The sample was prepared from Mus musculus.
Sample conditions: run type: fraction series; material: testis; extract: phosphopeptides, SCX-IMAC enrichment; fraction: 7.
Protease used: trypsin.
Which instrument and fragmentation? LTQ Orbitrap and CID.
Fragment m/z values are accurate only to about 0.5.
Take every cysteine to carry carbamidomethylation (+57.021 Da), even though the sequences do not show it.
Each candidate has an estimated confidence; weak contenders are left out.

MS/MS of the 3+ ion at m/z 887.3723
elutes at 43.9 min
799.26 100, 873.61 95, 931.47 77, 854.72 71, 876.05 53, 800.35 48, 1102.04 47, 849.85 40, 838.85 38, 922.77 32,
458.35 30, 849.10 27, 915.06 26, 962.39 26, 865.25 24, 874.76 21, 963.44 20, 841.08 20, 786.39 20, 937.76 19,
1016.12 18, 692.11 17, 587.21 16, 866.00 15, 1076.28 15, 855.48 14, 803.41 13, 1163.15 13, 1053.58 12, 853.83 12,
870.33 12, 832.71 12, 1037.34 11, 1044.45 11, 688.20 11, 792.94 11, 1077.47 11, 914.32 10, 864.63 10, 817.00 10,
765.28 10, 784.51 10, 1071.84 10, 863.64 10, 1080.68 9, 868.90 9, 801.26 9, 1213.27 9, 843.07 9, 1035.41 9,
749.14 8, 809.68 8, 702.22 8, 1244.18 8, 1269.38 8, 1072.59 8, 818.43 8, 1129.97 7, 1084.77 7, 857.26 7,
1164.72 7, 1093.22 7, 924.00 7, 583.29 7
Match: SFS[+79.9663]VEREPQENNSNYPDEPWR
Conf.: moderate
Alternative assignments: S[+79.9663]FSVEREPQENNSNYPDEPWR [very low]
Species: Mus musculus
Observed mass: 2659.095 Da
Peak annotations under the best match:
587.21 → y(4)
702.22 → y(5)
799.26 → y(6)
962.39 → y(7)
1076.28 → y(8)
873.61 → y(14)++
937.76 → y(15)++
1016.12 → y(16)++
1080.68 → y(17)++
1129.97 → y(18)++
786.39 → b(6)
1269.38 → b(10)
749.14 → b(12)++
792.94 → b(13)++
849.85 → b(14)++
931.47 → b(15)++
1037.34 → b(17)++
1102.04 → b(18)++
1164.72 → y(19)-H3PO4++
688.20 → b(6)-H3PO4
914.32 → b(8)-H3PO4
458.35 → y(3) or b(7)++
854.72 → parent-H3PO4+++
800.35 → y(6) isotope
963.44 → y(7) isotope
1077.47 → y(8) isotope